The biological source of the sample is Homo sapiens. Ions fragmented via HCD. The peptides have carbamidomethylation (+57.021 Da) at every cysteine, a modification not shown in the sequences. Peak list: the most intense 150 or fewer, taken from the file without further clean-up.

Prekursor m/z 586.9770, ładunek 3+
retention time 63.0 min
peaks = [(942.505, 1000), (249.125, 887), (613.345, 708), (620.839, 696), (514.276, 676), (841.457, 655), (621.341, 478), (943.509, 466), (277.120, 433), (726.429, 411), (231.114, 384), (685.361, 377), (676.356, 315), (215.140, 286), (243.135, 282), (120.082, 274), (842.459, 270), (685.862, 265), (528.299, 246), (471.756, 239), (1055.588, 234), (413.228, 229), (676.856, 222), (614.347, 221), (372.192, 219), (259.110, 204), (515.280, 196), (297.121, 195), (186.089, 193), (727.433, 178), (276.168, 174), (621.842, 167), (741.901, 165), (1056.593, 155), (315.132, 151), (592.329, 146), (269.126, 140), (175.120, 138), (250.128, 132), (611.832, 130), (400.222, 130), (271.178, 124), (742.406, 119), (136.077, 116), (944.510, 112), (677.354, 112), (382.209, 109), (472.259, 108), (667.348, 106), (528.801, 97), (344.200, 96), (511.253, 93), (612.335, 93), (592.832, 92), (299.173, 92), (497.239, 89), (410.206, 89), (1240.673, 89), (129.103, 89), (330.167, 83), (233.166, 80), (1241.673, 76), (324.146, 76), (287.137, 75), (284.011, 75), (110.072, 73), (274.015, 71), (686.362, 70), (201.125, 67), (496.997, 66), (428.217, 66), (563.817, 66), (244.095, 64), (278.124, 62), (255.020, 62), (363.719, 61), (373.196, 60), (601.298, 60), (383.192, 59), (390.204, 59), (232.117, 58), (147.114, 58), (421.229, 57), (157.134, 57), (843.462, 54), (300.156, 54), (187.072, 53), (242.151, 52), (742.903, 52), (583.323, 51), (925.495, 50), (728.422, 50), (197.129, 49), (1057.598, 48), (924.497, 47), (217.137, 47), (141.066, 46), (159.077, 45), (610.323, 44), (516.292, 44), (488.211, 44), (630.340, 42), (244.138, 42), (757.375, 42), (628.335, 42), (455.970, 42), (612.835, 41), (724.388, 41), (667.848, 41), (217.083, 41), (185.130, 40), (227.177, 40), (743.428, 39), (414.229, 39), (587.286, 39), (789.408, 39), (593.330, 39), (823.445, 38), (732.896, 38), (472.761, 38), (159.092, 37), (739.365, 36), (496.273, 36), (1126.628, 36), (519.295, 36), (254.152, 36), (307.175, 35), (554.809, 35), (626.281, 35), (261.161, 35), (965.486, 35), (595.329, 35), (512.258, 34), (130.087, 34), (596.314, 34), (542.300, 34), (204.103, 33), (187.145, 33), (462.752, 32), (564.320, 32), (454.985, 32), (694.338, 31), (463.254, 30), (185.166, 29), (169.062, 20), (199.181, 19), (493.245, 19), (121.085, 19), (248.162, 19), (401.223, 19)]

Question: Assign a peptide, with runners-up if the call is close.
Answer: EFLEGGALTDIVTHTR
Posterior probability: 99%

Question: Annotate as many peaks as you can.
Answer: imm(H) = 110.072; imm(F) = 120.082; imm(F) isotope = 121.085; int. AL-CO = 157.134; int. EG-CO = 159.077; int. EG-H2O = 169.062; y1+ = 175.120; int. AL = 185.130; int. GGA = 186.089; int. EG = 187.072; int. LT-CO = 187.145; int. LT-H2O = 197.129; int. VT = 201.125; int. LT = 215.140; int. TD = 217.083; int. FL-CO = 233.166; int. GAL = 242.151; int. LE = 243.135; int. EGG = 244.095; int. LE isotope = 244.138; a2+ = 249.125; a2+ isotope = 250.128; b2-H2O+ = 259.110; int. FL = 261.161; y2+ = 276.168; b2+ = 277.120; b2+ isotope = 278.124; int. GGAL = 299.173; int. LEG = 300.156; y5++ = 307.175; int. EGGA = 315.132; int. LTD = 330.167; y6++ = 363.719; b3-H2O+ = 372.192; b3-H2O+ isotope = 373.196; b3+ = 390.204; y3+ = 413.228; y3+ isotope = 414.229; y7++ = 421.229; y8-H2O++ = 462.752; y8-H2O++ isotope = 463.254; y8++ = 471.756; y8++ isotope = 472.259; y8++ 2nd isotope = 472.761; y4+ = 514.276; y4+ isotope = 515.280; y9-H2O++ = 519.295; y9++ = 528.299; y9++ isotope = 528.801; y10-H2O++ = 554.809; y10++ = 563.817; y10++ isotope = 564.320; y11-H2O++ = 583.323; y11++ = 592.329; y11++ isotope = 592.832; y11++ 2nd isotope = 593.330; y5-H2O+ = 595.329; y5-NH3+ = 596.314; y12-H2O++ = 611.832; y12-H2O++ isotope = 612.335; y12-H2O++ 2nd isotope = 612.835; y5+ = 613.345; y5+ isotope = 614.347; y12++ = 620.839; y12++ isotope = 621.341; y12++ 2nd isotope = 621.842; y13-H2O++ = 676.356; y13-H2O++ isotope = 676.856; y13-H2O++ 2nd isotope = 677.354; y13++ = 685.361; y13++ isotope = 685.862; y13++ 2nd isotope = 686.362; y6+ = 726.429; y6+ isotope = 727.433; y14-H2O++ = 732.896; y14++ = 741.901; y14++ isotope = 742.406; y14++ 2nd isotope = 742.903; y7-H2O+ = 823.445; y7+ = 841.457; y7+ isotope = 842.459; y7+ 2nd isotope = 843.462; y8-H2O+ = 924.497; y8-H2O+ isotope = 925.495; y8+ = 942.505; y8+ isotope = 943.509; y8+ 2nd isotope = 944.510; y9+ = 1055.588; y9+ isotope = 1056.593; y9+ 2nd isotope = 1057.598; y10+ = 1126.628; y12+ = 1240.673; y12+ isotope = 1241.673

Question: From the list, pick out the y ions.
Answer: y1, y2, y3, y4, y5, y6, y7, y8, y9, y10, y11, y12, y13 and y14.

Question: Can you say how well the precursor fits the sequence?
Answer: Referenced to the computed m/z of 586.9722, the error is +8.2 ppm.

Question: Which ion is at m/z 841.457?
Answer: Identity of m/z 841.457: y7+ - the last 7 residues (DIVTHTR), charge 1+.